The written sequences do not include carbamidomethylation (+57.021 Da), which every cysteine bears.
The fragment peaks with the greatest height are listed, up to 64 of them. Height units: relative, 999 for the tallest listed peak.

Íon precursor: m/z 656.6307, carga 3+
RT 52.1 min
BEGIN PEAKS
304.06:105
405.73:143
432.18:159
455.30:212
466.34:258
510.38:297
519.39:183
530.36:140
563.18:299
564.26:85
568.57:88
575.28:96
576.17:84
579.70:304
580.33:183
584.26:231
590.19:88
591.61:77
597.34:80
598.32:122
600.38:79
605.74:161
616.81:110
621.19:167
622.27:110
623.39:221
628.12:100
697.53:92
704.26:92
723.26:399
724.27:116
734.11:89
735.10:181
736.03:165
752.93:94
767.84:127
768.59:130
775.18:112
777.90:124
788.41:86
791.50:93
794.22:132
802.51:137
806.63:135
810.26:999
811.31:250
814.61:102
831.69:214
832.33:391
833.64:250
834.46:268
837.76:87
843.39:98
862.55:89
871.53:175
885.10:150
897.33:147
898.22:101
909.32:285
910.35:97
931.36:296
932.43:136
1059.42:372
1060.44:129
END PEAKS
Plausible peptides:
  LLCGMEAGVQVSCMQER (confidence 99%)
Modifications: only the fixed ones | Chemical formula: C78H134N24O27S4 | Calculated monoisotopic mass: 1966.8733 Da | Matched intensity: 57% | Backbone bonds with an ion: 14 of 16 | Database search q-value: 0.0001 | Protein: Syntaphilin (Snph, Q80U23) | Species: Mus musculus | Neutral mass: 1966.870 Da | Residues the ladder does not order: G4-M5
Peak labels: 810.26 y6, 723.26 y5, 832.33 b8, 1059.42 b10, 579.70 b11++, 563.18 y4, 931.36 b9, 909.32 y7, 466.34 b9++, 811.31 y6 isotope, 623.39 b12++, 455.30 y7++, 519.39 y8++, 871.53 y15++, 432.18 y3, 897.33 b16++, 405.73 y6++, 530.36 b10++, 932.43 b9 isotope, 1060.44 b10 isotope, 724.27 y5 isotope, 304.06 y2, 910.35 y7 isotope, 575.28 b5, 791.50 y14++, 704.26 b6, 697.53 y12++, 564.26 y4 isotope, 597.34 y10++

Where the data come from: Species in the dataset: Mus musculus and Rattus norvegicus. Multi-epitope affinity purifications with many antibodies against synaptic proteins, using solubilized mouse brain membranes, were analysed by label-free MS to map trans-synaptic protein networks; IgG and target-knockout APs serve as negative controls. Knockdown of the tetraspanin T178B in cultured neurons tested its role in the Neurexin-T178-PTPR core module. Sample details: material: brain membrane fraction; genotype: NRX3 knockout; treatment: affinity purification with anti-NRX3; method: Orbitrap Elite, CID top10. Digestion of the proteins employed trypsin. MS/MS fragmentation: CID. Low-resolution MS/MS; allow 0.5 m/z on fragment masses.